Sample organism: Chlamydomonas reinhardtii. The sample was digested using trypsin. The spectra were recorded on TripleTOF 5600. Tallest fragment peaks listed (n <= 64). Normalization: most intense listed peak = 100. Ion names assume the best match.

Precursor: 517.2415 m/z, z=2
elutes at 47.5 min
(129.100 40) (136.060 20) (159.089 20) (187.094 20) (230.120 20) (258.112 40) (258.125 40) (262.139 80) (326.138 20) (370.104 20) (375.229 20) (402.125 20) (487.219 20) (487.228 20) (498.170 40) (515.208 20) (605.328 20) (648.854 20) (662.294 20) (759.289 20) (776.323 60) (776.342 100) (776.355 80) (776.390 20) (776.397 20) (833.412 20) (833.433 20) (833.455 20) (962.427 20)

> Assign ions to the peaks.
159.089 imm W
258.125 b2+
262.139 y2+
375.229 y3+
402.125 int. NGDD
662.294 y6+
776.342 y7+
962.427 y8+

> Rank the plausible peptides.
  AWNGDDIKD [99%]

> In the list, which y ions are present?
y2, y3, y6, y7 and y8.

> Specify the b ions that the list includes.
b2.

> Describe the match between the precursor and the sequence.
Calculated m/z: 517.2329; error: +16.6 ppm.

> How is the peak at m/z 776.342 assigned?
m/z 776.342 represents y7+, namely the last 7 residues (NGDDIKD), charge 1+.